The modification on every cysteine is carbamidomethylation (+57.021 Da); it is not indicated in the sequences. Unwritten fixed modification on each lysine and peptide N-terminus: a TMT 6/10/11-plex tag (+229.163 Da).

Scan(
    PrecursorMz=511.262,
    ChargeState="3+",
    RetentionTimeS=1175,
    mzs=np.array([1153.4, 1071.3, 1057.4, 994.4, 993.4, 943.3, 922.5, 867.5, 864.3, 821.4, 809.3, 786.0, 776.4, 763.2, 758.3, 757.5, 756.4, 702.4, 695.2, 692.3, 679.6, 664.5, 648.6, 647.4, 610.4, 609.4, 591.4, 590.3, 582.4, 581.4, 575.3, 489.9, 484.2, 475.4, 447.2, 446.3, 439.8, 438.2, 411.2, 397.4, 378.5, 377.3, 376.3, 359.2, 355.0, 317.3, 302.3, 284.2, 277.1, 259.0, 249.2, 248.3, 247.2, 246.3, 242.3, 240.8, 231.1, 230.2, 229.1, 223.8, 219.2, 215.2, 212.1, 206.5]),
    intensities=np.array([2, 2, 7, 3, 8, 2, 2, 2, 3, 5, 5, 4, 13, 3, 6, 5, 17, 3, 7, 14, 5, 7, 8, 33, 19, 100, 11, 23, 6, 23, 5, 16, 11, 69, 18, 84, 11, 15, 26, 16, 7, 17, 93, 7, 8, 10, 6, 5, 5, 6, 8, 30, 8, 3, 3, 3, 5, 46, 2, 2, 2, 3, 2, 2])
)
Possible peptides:
  SEYM(ox)EGDVK (0.99)
Modified residues: oxidation on M4
Molecular formula: C60[13C]8H108N12[15N]2O23S
Theoretical neutral mass: 1530.7642 Da
Intensity explained: 59%
Cleavages seen: 8 of 8
Residues whose order the peaks leave open: none
Peak labels:
m/z 317.3: b1
m/z 376.3: y1
m/z 377.3: y1 isotope
m/z 446.3: b2
m/z 447.2: b2 isotope
m/z 475.4: y2
m/z 581.4: a3
m/z 590.3: y3
m/z 609.4: b3
m/z 610.4: b3 isotope
m/z 647.4: y4
m/z 756.4: b4
m/z 757.5: b4 isotope
m/z 776.4: y5
m/z 867.5: b5-H2O
m/z 1057.4: b7

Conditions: This one is from Mus musculus. Protease for the digest: trypsin. Spectra were acquired on Orbitrap Eclipse. Low-resolution MS/MS; allow 0.5 m/z on fragment masses.